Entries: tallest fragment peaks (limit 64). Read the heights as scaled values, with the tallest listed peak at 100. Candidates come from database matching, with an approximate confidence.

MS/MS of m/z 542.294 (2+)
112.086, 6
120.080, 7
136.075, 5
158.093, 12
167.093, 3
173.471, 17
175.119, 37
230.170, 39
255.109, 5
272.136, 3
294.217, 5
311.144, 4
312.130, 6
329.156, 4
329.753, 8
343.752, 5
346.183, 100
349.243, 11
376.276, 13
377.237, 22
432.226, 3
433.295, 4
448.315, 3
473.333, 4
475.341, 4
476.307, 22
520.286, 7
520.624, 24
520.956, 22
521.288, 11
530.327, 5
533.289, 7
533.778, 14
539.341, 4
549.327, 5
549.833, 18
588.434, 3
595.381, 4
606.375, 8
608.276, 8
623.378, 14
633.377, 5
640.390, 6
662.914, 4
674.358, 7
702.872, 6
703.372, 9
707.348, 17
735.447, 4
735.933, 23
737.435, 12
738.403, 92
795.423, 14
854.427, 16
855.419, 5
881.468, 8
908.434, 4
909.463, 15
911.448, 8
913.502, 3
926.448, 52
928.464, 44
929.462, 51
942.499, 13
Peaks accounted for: 175.119 y1 +R, 346.183 y3 +GN, 608.276 y5 +FD, 707.348 y6 +V, 377.237 b1 +[TMT6plex]-F, 476.307 b2 +V, 623.378 b3 +F, 738.403 b4 +D, 795.423 b5 +G, 909.463 b6 +N, 158.093 y1-NH3, 272.136 y2-NH3, 329.156 y3-NH3, 349.243 a1, 448.315 a2, 595.381 a3, 881.468 a6, 533.289 precursor-H2O²⁺, 533.778 precursor-NH3²⁺, 112.086 imm. R-NH3, 120.080 imm. F, 230.170 tag ion
Peptide: [TMT6plex]-FVFDGNR
P(correct): 0.99
Modified residues: a TMT 6/10/11-plex tag on the N-terminus | Chemical formula: C47[13C]4H75N12[15N]O13 | Intensity explained: 50% | Bonds covered: 6 of 6 | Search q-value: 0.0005 | Protein match: Ubiquitin-like domain-containing protein (CHLRE_16g662550v5, A0A2K3CTM7) | Residues: 50-56 | Protein's organism: Chlamydomonas reinhardtii

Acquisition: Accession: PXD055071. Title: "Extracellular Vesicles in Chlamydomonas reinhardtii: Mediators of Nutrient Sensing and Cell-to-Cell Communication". Sample organism: Chlamydomonas reinhardtii. Recorded for this sample: material: extracellular vesicles from culture medium. Proteolysis: trypsin. Fragment spectra were generated by HCD and measured on Orbitrap Fusion.